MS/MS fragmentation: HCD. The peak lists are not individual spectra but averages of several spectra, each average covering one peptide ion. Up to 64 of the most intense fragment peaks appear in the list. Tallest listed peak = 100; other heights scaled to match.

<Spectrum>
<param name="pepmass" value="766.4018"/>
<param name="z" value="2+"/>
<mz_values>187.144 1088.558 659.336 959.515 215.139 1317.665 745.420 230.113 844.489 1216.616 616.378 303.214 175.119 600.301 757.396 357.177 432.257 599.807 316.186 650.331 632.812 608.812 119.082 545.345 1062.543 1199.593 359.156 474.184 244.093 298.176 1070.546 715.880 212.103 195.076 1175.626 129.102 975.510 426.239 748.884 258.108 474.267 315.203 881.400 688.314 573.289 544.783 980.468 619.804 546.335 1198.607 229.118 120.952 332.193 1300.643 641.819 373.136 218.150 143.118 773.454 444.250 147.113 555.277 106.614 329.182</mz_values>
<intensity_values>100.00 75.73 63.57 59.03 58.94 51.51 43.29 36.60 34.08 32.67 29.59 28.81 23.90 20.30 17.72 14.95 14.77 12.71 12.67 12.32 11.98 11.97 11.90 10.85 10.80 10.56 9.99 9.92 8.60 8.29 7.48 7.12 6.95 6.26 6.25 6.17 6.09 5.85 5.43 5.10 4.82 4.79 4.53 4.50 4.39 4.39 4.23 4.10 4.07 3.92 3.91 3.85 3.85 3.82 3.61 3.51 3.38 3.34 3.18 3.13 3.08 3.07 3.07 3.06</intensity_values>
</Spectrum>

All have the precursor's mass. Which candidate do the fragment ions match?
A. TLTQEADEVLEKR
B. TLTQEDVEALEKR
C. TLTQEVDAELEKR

Option B, TLTQEDVEALEKR.

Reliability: 99%
Fragment assignments: {"y1": 175.119, "a2": 187.144, "TQ-H2O internal": 212.103, "b2": 215.139, "VE internal": 229.118, "TQ internal": 230.113, "QE internal": 258.108, "b3-H2O": 298.176, "y2": 303.214, "b3": 316.186, "TQE internal": 359.156, "QED internal": 373.136, "b4-H2O": 426.239, "y3": 432.257, "b4": 444.250, "TQED internal": 474.184, "y9++": 544.783, "y4": 545.345, "b5-H2O": 555.277, "b5": 573.289, "y10-H2O++": 599.807, "y10-NH3++": 600.301, "y10++": 608.812, "y5": 616.378, "y11-H2O++": 650.331, "y11++": 659.336, "b6": 688.314, "y12++": 715.880, "y6": 745.420, "precursor-H2O++": 757.396, "y7": 844.489, "y8": 959.515, "y9-H2O": 1070.546, "y9": 1088.558, "y10-H2O": 1198.607, "y10-NH3": 1199.593, "y10": 1216.616, "y11-NH3": 1300.643, "y11": 1317.665}